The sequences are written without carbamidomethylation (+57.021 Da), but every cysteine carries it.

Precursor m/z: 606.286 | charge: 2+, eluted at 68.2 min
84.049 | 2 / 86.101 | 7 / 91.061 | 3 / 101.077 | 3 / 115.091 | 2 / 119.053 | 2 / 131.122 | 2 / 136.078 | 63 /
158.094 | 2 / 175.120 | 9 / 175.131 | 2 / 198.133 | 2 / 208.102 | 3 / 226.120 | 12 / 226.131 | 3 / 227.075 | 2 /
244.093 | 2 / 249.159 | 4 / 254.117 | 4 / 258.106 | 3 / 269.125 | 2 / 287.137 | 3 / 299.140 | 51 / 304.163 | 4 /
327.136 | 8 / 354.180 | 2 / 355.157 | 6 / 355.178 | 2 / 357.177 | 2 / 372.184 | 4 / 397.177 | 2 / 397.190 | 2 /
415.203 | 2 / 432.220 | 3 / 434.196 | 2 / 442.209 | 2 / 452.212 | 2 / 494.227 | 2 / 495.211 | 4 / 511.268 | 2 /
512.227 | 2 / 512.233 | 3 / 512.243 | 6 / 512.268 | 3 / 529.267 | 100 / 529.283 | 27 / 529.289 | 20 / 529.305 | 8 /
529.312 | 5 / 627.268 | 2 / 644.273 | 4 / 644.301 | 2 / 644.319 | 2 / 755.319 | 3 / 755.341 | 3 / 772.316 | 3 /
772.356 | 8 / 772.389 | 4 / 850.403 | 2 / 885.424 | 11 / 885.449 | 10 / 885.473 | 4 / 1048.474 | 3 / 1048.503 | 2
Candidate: YYLQDPQER
Match confidence: almost certain, 99%
Modifications: none
Molecular formula: C54H78N14O18
Intensity explained: 62%
Bond coverage: 8 of 8
What each peak is:
Imm-Y: 136.078
y1-NH3: 158.094
y1: 175.120
PQ internal: 226.120
QD internal: 244.093
y2-NH3: 287.137
a2: 299.140
y2: 304.163
b2: 327.136
LQD internal: 357.177
y3: 432.220
y4-H2O: 511.268
y4-NH3: 512.243
y4: 529.267
y5-NH3: 627.268
y5: 644.301
y6-NH3: 755.341
y6: 772.356
y7: 885.449
y8: 1048.503

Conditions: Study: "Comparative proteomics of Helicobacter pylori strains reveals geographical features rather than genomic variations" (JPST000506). Sample conditions: organism: Helicobacter pylori. Digestion was done with trypsin.